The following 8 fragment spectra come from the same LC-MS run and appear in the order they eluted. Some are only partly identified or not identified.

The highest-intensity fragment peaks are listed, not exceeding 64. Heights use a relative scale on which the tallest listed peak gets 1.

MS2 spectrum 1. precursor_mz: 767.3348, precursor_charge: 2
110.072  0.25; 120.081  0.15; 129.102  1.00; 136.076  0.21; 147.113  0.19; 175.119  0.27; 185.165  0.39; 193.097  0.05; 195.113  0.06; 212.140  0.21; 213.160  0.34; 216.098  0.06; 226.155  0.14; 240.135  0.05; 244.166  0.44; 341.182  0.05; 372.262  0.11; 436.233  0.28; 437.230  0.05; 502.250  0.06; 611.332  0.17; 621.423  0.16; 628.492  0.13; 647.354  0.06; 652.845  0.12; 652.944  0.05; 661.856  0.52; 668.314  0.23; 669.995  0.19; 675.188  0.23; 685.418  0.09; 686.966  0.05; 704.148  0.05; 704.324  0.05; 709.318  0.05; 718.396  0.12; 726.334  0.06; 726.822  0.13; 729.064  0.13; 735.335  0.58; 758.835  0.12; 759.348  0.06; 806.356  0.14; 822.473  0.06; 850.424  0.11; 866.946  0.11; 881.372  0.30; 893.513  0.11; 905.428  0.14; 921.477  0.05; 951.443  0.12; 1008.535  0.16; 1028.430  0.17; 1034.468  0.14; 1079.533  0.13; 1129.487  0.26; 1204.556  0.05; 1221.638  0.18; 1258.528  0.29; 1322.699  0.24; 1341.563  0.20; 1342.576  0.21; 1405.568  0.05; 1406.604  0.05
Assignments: none
Suggested sequence: unassigned

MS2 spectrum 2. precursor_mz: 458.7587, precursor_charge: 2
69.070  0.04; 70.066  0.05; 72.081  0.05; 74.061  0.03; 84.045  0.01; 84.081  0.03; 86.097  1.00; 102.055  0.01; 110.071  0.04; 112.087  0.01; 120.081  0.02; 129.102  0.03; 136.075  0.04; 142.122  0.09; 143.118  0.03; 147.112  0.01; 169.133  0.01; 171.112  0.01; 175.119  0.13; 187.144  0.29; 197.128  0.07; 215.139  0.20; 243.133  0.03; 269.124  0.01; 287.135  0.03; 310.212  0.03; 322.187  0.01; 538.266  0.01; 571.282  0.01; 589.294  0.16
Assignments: none
Suggested sequence: none found

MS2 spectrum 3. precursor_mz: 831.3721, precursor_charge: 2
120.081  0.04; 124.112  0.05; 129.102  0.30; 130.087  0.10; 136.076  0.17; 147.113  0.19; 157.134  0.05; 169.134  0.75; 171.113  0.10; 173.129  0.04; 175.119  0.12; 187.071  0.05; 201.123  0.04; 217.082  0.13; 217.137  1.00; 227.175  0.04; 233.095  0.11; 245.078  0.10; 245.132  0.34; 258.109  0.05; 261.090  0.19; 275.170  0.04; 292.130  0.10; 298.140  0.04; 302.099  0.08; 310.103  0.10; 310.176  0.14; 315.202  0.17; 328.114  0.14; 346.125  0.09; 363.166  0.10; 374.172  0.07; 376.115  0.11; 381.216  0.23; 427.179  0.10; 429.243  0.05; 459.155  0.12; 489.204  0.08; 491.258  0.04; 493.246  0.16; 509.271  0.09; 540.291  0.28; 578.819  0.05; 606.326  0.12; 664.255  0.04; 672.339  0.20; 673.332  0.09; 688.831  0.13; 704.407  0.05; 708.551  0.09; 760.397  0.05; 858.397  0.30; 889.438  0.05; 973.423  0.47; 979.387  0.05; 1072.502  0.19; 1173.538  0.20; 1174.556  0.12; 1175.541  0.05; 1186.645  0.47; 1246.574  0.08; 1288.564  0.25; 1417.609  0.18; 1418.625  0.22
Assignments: none
Suggested sequence: none found

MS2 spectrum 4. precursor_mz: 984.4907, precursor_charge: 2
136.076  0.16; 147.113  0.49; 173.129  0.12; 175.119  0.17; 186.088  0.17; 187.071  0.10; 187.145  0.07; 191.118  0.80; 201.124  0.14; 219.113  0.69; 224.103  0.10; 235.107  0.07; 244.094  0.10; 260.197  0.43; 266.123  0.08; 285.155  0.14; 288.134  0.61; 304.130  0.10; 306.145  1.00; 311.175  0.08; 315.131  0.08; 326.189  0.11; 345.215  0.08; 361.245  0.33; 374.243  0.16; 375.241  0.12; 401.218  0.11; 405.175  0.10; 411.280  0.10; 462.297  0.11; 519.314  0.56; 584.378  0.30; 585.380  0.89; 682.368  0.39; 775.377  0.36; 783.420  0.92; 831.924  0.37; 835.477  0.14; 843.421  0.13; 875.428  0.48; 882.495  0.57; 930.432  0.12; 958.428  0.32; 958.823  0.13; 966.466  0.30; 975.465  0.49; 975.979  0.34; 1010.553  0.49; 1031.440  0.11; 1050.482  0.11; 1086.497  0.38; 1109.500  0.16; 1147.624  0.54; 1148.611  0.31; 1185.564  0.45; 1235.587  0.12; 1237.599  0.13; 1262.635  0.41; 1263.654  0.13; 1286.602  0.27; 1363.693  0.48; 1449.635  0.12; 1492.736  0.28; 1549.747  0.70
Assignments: none
Suggested sequence: no peptide assigned

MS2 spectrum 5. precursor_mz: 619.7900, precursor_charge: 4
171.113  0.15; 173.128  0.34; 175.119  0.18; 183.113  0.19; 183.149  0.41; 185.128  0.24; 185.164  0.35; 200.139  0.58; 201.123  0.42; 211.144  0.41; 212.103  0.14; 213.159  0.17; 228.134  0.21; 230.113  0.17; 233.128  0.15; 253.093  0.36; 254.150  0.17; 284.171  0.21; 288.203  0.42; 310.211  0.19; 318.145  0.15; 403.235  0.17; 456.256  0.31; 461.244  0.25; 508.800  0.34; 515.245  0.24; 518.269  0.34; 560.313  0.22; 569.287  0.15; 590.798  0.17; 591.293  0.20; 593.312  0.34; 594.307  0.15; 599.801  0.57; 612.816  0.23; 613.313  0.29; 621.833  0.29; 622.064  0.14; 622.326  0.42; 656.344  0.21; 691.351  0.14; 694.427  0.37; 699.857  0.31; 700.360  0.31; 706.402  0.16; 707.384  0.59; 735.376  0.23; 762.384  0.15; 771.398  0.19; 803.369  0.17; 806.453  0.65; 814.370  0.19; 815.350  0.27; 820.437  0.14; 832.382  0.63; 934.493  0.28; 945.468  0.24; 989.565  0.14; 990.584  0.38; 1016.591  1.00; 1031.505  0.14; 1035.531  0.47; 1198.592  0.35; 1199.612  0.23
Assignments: none
Suggested sequence: unknown

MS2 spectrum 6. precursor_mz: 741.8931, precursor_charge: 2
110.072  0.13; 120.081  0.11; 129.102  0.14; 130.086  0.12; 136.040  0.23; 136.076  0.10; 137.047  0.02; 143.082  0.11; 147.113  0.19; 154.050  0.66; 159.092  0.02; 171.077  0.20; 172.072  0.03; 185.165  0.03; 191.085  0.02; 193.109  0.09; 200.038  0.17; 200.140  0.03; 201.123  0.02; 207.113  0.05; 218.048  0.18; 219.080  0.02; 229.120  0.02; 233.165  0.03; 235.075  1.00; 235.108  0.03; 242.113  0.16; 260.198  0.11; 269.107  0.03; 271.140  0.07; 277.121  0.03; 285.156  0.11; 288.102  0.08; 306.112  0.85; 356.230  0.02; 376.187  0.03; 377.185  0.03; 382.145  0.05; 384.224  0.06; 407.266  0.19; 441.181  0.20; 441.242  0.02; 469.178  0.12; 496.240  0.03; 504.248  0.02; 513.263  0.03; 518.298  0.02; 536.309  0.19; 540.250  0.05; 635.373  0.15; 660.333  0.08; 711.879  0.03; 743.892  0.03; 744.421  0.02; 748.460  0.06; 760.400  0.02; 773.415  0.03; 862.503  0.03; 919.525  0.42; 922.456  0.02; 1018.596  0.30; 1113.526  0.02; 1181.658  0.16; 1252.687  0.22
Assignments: 147.113 -> y1, 536.309 -> y4, 407.266 -> y3, 635.373 -> y5, 129.102 -> y1-H2O, 130.086 -> y1-NH3, 120.081 -> immonium F, 260.198 -> y2, 136.076 -> immonium Y, 748.460 -> y6, 518.298 -> y4-H2O, 201.123 -> a2, 229.120 -> b2
Suggested sequence: IDSYQQLVEFIK, probability 0.90
Mods: none | Cleavages seen: 7 of 11

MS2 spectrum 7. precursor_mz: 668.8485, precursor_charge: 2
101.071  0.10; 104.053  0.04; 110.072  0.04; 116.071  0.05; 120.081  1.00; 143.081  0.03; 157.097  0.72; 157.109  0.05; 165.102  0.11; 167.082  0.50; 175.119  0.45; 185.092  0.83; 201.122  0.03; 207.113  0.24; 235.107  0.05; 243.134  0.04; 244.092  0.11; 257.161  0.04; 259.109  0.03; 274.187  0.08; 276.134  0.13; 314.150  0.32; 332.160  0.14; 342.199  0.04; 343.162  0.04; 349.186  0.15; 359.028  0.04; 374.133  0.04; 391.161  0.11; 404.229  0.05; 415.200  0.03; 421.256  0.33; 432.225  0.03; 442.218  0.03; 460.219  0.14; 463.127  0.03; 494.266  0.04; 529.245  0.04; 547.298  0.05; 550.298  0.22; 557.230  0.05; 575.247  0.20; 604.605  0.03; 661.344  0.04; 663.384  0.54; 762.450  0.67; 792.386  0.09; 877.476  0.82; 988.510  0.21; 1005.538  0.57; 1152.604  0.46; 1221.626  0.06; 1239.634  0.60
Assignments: none
Suggested sequence: not identified

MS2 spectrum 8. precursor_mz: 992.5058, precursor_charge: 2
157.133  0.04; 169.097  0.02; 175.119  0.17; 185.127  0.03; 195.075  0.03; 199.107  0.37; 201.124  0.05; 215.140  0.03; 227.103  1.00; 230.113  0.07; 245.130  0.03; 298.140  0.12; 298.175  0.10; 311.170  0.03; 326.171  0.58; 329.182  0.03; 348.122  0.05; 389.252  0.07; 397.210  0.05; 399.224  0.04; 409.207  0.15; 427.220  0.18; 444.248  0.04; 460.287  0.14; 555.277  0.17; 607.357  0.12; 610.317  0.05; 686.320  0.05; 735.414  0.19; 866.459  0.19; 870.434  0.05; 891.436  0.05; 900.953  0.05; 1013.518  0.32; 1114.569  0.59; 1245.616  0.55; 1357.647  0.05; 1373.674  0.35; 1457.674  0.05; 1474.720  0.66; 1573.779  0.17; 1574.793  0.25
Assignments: none
Suggested sequence: none found

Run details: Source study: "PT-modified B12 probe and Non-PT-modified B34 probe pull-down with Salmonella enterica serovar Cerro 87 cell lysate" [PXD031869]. Biological source: Salmonella enterica subsp. enterica serovar Cerro. Conditions of this sample: strain: Cerro 87; material: cell lysate pull-down; medium: LB; treatment: PT-modified DNA probe B12 pull-down. enzyme=trypsin. Instrument for these spectra: Q Exactive.